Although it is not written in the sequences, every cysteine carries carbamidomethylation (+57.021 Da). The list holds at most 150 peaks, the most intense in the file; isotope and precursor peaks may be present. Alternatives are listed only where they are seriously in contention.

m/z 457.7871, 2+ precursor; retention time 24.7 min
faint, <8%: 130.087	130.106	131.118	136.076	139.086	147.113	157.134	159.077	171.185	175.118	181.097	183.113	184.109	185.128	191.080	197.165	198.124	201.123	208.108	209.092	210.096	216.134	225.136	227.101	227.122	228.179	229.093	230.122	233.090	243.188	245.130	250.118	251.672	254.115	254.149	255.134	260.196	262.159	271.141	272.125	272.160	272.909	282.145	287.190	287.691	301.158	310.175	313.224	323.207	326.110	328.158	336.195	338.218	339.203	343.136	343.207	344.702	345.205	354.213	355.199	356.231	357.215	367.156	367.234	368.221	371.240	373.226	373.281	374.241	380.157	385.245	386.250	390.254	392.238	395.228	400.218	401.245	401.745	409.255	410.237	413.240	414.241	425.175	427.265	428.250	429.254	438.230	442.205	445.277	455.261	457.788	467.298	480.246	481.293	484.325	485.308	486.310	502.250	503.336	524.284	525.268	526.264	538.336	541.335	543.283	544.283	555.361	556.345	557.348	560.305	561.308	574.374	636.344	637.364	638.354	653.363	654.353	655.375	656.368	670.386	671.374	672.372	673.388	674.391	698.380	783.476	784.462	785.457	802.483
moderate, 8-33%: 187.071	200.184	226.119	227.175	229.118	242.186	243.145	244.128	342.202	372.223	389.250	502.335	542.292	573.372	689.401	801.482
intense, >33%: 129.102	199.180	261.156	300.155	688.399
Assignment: LLDALKNK (firm, 99%)
Modified residues: none | Chemical formula: C41H75N11O12 | Calculated monoisotopic mass: 913.5597 Da | Precursor error: -0.0 ppm | Intensity explained: 83% | Backbone bonds with an ion: 7 of 7 | Observed mass: 913.560 Da | Residues the ladder does not order: none
Fragment assignments: 129.10: y1-18, 130.09: y1-17, 130.11: y1-18 isotope, 147.11: y1, 157.13: internal AL-28, 159.08: internal DA-28, 185.13: internal AL, 187.07: internal DA, 199.18: a2, 200.18: a2 isotope, 201.12: internal LD-28, 227.18: b2, 228.18: b2 isotope, 229.12: internal LD, 230.12: internal LD isotope, 242.19: internal LK, 243.15: y2-18, 243.19: internal LK isotope, 244.13: y2-17, 245.13: y2-17 isotope, 251.67: y4^2+, 261.16: y2, 262.16: y2 isotope, 287.19: y5^2+, 287.69: y5^2+ isotope, 300.16: internal LDA, 301.16: internal LDA isotope, 313.22: internal ALK, 342.20: b3, 343.21: b3 isotope, 344.70: y6^2+, 345.21: y6^2+ isotope, 356.23: internal LKN, 371.24: y3-18, 372.22: y3-17, 373.23: y3-17 isotope, 385.25: a4, 386.25: a4 isotope, 389.25: y3, 390.25: y3 isotope, 392.24: y7-18^2+, 395.23: b4-18, 401.25: y7^2+, 401.75: y7^2+ isotope, 413.24: b4, 414.24: b4 isotope, 427.27: internal ALKN, 428.25: internal DALK, 429.25: internal DALK isotope, 457.79: p^2+, 484.33: y4-18, 485.31: y4-17, 486.31: y4-17 isotope, 502.34: y4, 503.34: y4 isotope, 556.35: y5-17, 557.35: y5-17 isotope, 573.37: y5, 574.37: y5 isotope, 670.39: y6-18, 671.37: y6-17, 672.37: y6-17 isotope, 688.40: y6, 689.40: y6 isotope, 783.48: y7-18, 784.46: y7-17, 801.48: y7, 802.48: y7 isotope

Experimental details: Recorded for this sample: run type: standard. The fragments were produced by HCD. Origin: chemical peptide synthesis.